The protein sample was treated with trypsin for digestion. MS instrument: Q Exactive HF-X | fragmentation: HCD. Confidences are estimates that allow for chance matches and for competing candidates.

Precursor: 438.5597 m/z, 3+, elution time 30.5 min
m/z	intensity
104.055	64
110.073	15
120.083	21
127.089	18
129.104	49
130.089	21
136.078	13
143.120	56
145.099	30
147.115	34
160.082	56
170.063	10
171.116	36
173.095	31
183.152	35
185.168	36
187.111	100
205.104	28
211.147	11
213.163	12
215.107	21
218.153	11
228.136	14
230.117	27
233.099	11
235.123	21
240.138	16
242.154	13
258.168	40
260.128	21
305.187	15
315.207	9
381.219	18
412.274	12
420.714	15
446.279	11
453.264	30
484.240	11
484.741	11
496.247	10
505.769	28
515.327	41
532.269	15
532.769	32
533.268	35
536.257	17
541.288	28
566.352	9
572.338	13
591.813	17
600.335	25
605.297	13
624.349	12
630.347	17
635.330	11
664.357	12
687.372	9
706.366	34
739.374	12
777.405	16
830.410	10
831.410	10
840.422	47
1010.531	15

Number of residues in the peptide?
A total of 12 residues.

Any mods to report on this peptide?
No.

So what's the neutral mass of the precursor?
The expression (m/z − 1.00728) × 3 evaluates to 1312.657 Da.

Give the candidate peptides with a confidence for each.
MTAGITDKDYAK
Estimated confidence: 99%

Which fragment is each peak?
104.06: imm. M, 129.10: y1-H2O+, 130.09: y1-NH3+, 136.08: imm. Y, 147.12: y1+, 205.10: a2+, 218.15: y2+, 230.12: int TAG, 233.10: b2+, 381.22: y3+, 420.71: y7++, 496.25: y4+, 505.77: y9++, 532.77: y10-NH3++, 533.27: y10-NH3++ iso1, 541.29: y10++, 591.81: y11++, 624.35: y5+, 739.37: y6+, 840.42: y7+, 1010.53: y9+
Apparently also in the isolation window: VAAVEMTR (2+), giving 171.12: b2+, 242.15: b3+, 536.26: y4+, 635.33: y5+, 706.37: y6+, 777.41: y7+